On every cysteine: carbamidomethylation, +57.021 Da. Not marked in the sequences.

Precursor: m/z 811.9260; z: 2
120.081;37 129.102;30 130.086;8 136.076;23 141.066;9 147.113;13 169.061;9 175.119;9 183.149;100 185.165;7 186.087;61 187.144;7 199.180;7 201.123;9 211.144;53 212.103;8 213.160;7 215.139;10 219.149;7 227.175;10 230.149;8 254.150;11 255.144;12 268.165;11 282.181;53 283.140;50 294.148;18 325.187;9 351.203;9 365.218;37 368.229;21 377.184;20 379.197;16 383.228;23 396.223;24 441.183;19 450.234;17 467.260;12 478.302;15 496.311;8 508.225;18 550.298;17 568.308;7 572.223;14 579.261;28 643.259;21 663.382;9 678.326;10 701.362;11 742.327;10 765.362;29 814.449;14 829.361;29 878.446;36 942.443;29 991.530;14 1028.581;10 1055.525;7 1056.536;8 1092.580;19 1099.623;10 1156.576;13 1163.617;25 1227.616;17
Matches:
1. ANPIATILSVAMM[Oxidation]M[Oxidation]K, probability 0.85
2. ANPIATILSVAM[Oxidation]MM[Oxidation]K, probability 0.05
Same sequence; the site is what is uncertain.
Theoretical neutral mass: 1621.8242 Da | Mass error: +8.2 ppm | Bonds covered: 13 of 14 | Protein match: 3-isopropylmalate dehydrogenase (leuB, A3DHI2) | Protein's organism: Acetivibrio thermocellus | Measured neutral mass: 1621.837 Da
Identified fragments, assuming the first: [(129.102, "y1-H2O"), (130.086, "y1-NH3"), (147.113, "y1"), (169.061, "b2-NH3"), (186.087, "b2"), (230.149, "y2-CH4SO"), (255.144, "a3"), (282.181, "internal PIA"), (283.140, "b3"), (294.148, "y2"), (325.187, "internal NPI"), (368.229, "a4"), (377.184, "y3-CH4SO"), (379.197, "b4-NH3"), (383.228, "internal PIAT"), (396.223, "b4"), (441.183, "y3"), (450.234, "b5-NH3"), (467.260, "b5"), (496.311, "internal PIATI"), (508.225, "y4-CH4SO"), (550.298, "b6-H2O"), (568.308, "b6"), (572.223, "y4"), (579.261, "y5-CH4SO"), (643.259, "y5"), (663.382, "b7-H2O"), (678.326, "y6-CH4SO"), (742.327, "y6"), (765.362, "y7-CH4SO"), (829.361, "y7"), (878.446, "y8-CH4SO"), (942.443, "y8"), (991.530, "y9-CH4SO"), (1055.525, "y9"), (1056.536, "y9 13C"), (1092.580, "y10-CH4SO"), (1156.576, "y10"), (1163.617, "y11-CH4SO"), (1227.616, "y11")]

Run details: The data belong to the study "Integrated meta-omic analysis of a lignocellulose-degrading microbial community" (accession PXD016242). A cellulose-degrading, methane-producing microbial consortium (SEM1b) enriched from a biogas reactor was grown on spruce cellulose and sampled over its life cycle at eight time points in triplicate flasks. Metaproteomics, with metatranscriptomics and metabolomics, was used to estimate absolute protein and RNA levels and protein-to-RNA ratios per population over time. The sample: organism: SEM1b microbial consortium (Ruminiclostridium thermocellum, Coprothermobacter proteolyticus, Methanothermobacter thermautotrophicus and others); material: cells from culture; medium: spruce cellulose medium; time: 13 h. Enzyme used for proteolysis: trypsin. The instrument was Q Exactive, and the fragmentation method was HCD.